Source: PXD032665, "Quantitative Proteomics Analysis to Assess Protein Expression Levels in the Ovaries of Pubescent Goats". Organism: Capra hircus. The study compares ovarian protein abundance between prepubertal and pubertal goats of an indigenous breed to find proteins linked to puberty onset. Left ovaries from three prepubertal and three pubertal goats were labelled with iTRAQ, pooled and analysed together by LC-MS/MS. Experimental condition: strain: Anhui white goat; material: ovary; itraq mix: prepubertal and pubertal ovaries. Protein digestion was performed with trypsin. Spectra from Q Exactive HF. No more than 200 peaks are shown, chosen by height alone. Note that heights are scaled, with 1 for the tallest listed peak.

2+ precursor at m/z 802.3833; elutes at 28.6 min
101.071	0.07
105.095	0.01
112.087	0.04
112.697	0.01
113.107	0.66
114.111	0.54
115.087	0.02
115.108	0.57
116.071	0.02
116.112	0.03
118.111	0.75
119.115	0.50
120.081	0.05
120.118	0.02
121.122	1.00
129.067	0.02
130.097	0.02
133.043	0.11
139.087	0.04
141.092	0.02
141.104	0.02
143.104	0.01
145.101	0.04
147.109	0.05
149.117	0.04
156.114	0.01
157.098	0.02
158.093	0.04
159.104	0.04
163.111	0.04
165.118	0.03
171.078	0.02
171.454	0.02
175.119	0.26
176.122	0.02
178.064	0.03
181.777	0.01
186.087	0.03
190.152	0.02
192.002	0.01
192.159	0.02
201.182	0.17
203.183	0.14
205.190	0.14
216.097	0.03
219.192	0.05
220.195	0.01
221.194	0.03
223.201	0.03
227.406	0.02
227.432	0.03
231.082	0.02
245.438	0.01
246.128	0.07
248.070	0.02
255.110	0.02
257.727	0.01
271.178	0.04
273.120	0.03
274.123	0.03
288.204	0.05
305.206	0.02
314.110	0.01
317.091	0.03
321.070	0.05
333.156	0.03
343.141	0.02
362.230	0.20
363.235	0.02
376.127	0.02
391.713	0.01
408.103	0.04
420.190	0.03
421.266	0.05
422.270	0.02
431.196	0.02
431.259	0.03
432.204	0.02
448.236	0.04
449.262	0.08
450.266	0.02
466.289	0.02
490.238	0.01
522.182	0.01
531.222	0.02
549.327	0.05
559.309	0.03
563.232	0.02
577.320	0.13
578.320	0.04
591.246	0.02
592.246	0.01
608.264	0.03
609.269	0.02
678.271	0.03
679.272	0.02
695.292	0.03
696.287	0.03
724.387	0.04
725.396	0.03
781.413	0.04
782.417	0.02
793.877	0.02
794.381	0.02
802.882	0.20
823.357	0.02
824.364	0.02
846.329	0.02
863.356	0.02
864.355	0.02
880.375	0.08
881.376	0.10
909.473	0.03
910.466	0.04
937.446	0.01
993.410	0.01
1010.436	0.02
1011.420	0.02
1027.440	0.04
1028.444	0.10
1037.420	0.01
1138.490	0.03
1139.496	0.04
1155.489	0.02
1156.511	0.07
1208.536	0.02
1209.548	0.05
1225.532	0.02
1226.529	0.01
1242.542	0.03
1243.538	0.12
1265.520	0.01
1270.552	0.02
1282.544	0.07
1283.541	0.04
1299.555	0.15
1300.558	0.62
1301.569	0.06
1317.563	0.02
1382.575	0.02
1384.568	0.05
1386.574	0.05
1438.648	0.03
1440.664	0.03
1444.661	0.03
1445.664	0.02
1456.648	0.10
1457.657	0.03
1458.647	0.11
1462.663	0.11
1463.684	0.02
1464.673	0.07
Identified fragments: 175.119 y1 +R, 288.204 y2 +L, 448.236 y3 +C(+57.02), 608.264 y4 +C(+57.02), 695.292 y5 +S, 823.357 y6 +Q, 880.375 y7 +G, 1027.440 y8 +F, 1155.489 y9 +Q, 1242.542 y10 +S, 362.230 b1 +(+304.21)-G, 449.262 b2 +S, 577.320 b3 +Q, 724.387 b4 +F, 781.413 b5 +G, 909.473 b6 +Q, 1156.511 b8 +SC(+57.02), 158.093 y1-NH3, 271.178 y2-NH3, 591.246 y4-NH3, 678.271 y5-NH3, 863.356 y7-NH3, 1010.436 y8-NH3, 1138.490 y9-NH3, 1225.532 y10-NH3, 431.259 b2-H2O, 559.309 b3-H2O, 1139.496 b8-NH3, 1299.555 b9-NH3, 421.266 a2, 549.327 a3, 793.877 p-NH3^2, 255.110 internal GQS-H2O, 273.120 internal GQS, 333.156 internal QFG, 376.127 internal QSC(+57.02), 408.103 internal SC(+57.02)C(+57.02), 420.190 internal SQFG, 101.071 immonium Q, 112.087 immonium R-NH3, 133.043 immonium C(cam), 113.107 reporter ion, 114.111 reporter ion, 115.108 reporter ion, 116.112 reporter ion, 118.111 reporter ion, 119.115 reporter ion, 120.118 reporter ion, 121.122 reporter ion, 176.122 y1 isotope, 363.235 b1 isotope, 422.270 a2 isotope, 450.266 b2 isotope, 578.320 b3 isotope, 592.246 y4-NH3 isotope, 679.272 y5-NH3 isotope, 725.396 b4 isotope, 782.417 b5 isotope, 794.381 p-NH3^2 isotope, 864.355 y7-NH3 isotope, 1226.529 y10-NH3 isotope
Best candidate: (+304.21)-GSQFGQSC(+57.02)C(+57.02)LR
Probability: 99%
Mods: an iTRAQ 8-plex tag on the N-terminus, carbamidomethylation on C8 and carbamidomethylation on C9
Theoretical neutral mass: 1602.7550 Da
Precursor mass error: -1.8 ppm
Share of listed intensity explained: 62%
Cleavages seen: 10 of 10
Source protein: Bifunctional glutamate/proline--tRNA ligase (EPRS1, A0A452FIH7)
Position in protein: 329-339
Precursor neutral mass: 1602.752 Da